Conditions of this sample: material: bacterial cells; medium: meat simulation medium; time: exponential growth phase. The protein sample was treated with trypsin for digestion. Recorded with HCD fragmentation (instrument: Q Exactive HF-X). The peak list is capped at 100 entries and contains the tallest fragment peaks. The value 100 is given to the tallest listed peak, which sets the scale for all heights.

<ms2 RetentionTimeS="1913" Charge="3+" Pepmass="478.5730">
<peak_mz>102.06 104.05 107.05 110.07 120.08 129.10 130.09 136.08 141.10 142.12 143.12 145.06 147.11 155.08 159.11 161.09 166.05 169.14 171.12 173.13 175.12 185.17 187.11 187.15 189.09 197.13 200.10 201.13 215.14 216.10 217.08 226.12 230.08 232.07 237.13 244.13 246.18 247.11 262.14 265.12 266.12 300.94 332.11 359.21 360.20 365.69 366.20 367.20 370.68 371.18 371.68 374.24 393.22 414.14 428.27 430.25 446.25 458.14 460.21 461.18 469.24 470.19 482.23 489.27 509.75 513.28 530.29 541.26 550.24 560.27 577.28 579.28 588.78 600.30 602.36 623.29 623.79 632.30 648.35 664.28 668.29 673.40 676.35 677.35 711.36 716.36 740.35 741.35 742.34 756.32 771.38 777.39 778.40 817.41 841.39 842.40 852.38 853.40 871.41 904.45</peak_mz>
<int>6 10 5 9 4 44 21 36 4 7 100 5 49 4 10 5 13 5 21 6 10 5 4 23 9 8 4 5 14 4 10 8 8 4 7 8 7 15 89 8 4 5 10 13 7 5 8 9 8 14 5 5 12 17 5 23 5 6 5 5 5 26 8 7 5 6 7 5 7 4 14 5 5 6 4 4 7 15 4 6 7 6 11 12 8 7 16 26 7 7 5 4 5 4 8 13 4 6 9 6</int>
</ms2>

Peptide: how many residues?
13 residues in total.

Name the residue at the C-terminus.
Lysine, symbol K.

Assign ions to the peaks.
| m/z | ion |
|---|---|
| 143.12 | a2 |
| 147.11 | y1 |
| 129.10 | y1-H2O |
| 130.09 | y1-NH3 |
| 171.12 | b2 |
| 632.30 | y11^2 |
| 393.22 | y3 |
| 104.05 | imm. M |
| 110.07 | imm. H |
| 623.79 | y11-NH3^2 |
| 246.18 | y2 |
| 530.29 | y4 |
| 716.36 | y5 |
| 600.30 | y11-CH4SO^2 |
| 904.45 | y7 |
| 588.78 | y10^2 |
| 509.75 | y8^2 |
| 623.29 | y11-H2O^2 |
| 817.41 | y6 |
| 560.27 | y9^2 |

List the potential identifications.
1) GISGTNSTWHM(ox)VK [99%]
Likely also present: LTYM(ox)APSR (2+), giving y1 175.12, b2 215.14, y3 359.21, y4 430.25, y5 577.28, y6 740.35, y7 841.39